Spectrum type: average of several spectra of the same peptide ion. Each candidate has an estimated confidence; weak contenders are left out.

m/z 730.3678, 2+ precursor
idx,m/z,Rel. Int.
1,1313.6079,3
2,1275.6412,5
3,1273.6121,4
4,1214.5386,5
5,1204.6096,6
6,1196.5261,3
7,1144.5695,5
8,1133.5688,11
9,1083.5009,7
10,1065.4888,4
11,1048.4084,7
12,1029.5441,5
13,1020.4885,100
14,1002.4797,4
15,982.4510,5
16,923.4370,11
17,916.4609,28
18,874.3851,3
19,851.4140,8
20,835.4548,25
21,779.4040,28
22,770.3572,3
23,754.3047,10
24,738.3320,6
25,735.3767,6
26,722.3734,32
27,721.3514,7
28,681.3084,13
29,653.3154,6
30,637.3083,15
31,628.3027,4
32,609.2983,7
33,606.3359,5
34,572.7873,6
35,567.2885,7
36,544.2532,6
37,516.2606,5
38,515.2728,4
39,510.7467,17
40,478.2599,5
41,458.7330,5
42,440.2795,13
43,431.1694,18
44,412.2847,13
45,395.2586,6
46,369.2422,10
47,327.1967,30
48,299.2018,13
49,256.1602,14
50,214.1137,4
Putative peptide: SVEDIHGLMTMVK, probability 0.99
PTMs: none
Calculated mass: 1458.7211 Da
Bond coverage: 11 of 12
From protein: Eukaryotic translation initiation factor 3 subunit A (TIF3A1, Q9XHR2)
Protein positions: 253-265
Order not fixed by the main ion series: S1-V2
Annotated peaks: 478.2599 y4 | 609.2983 y5 | 779.4040 y7 | 916.4609 y8 | 458.7330 y8^2 | 1029.5441 y9 | 515.2728 y9^2 | 1144.5695 y10 | 572.7873 y10^2 | 1273.6121 y11 | 637.3083 y11^2 | 431.1694 b4 | 544.2532 b5 | 681.3084 b6 | 738.3320 b7 | 851.4140 b8 | 982.4510 b9 | 1083.5009 b10 | 1214.5386 b11 | 1313.6079 b12 | 628.3027 y11-H2O^2 | 1065.4888 b10-H2O | 1196.5261 b11-H2O | 516.2606 a5 | 653.3154 a6 | 721.3514 precursor-H2O^2

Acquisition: The sample material stems from Zea mays. Ions fragmented via CID.